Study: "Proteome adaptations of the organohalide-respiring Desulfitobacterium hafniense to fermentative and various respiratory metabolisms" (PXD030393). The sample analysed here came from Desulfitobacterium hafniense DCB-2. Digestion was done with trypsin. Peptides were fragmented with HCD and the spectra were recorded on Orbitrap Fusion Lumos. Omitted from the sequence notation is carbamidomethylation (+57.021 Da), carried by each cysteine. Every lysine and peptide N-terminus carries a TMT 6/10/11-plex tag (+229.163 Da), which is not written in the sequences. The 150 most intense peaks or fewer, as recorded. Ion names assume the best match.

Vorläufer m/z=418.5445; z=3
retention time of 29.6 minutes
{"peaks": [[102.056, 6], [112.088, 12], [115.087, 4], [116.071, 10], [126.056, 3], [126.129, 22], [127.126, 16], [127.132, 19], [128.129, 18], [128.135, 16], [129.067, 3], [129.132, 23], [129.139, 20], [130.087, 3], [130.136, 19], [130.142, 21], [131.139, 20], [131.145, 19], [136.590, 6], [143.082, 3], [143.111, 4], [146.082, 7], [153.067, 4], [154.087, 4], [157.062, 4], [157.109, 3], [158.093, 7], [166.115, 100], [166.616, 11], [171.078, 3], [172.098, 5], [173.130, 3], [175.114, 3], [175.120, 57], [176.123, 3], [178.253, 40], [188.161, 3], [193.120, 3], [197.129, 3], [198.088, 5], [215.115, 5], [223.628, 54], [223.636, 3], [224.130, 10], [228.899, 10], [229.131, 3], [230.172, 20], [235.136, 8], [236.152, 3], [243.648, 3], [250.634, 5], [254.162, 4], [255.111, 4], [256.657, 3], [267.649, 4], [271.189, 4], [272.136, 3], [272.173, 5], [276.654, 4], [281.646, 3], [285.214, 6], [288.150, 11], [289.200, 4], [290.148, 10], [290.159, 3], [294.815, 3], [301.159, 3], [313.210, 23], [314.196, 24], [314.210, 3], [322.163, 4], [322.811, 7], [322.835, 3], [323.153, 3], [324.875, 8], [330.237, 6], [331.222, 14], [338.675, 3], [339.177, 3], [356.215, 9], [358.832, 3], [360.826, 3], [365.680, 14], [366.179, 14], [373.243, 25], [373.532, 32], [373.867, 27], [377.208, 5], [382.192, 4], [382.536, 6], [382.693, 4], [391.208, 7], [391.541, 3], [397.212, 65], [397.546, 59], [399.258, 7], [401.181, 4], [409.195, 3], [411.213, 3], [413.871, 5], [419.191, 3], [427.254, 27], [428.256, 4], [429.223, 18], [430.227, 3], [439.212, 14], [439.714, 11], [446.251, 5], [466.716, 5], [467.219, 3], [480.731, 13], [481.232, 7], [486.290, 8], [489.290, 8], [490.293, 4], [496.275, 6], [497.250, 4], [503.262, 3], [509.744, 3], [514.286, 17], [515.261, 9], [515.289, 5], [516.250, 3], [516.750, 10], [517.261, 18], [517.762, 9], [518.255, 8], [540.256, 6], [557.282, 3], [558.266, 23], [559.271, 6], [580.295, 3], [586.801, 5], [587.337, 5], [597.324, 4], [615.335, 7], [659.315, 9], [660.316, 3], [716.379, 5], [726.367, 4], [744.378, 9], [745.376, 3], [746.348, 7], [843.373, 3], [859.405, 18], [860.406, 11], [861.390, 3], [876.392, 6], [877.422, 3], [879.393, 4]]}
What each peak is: 175.120 = y1 +R, 331.222 = y2 +R, 166.115 = y2^2, 446.251 = y3 +D, 223.628 = y3^2, 288.150 = y4^2 +E, 338.675 = y5^2 +T, 382.192 = y6^2 +S, 877.422 = y7 +N, 439.212 = y7^2, 377.208 = b1 +M(+15.99), 540.256 = b7^2, 157.109 = y1-H2O, 158.093 = y1-NH3, 313.210 = y2-H2O, 314.196 = y2-NH3, 429.223 = y3-NH3, 215.115 = y3-NH3^2, 557.282 = y4-H2O, 558.266 = y4-NH3, 659.315 = y5-NH3, 746.348 = y6-NH3, 859.405 = y7-H2O, 427.254 = b2-CH4SO, 514.286 = b3-CH4SO, 615.335 = b4-CH4SO, 744.378 = b5-CH4SO, 397.212 = p-CH4SO^3, 401.181 = int. EDR, 102.056 = Imm-E, 112.088 = Imm-R-NH3, 230.172 = whole tag, 126.129 = reporter ion, 127.126 = reporter ion, 127.132 = reporter ion, 128.129 = reporter ion, 128.135 = reporter ion, 129.132 = reporter ion, 129.139 = reporter ion, 130.136 = reporter ion, 130.142 = reporter ion, 131.139 = reporter ion, 131.145 = reporter ion, 166.616 = y2^2 isotope, 176.123 = y1 isotope, 224.130 = y3^2 isotope, 314.210 = y2-H2O isotope, 397.546 = p-CH4SO^3 isotope, 428.256 = b2-CH4SO isotope, 430.227 = y3-NH3 isotope, 439.714 = y7^2 isotope, 515.289 = b3-CH4SO isotope, 559.271 = y4-NH3 isotope, 660.316 = y5-NH3 isotope, 745.376 = b5-CH4SO isotope, 860.406 = y7-H2O isotope
Possible identities:
- M(+15.99)NSTEDRR (0.99)
Formula: C45[13C]4H85N16[15N]O19S
Precursor error: +6.7 ppm
Matched intensity: 61%
Cleavages seen: 7 of 7
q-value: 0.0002
Organism: Desulfitobacterium hafniense
Residues whose order the peaks leave open: none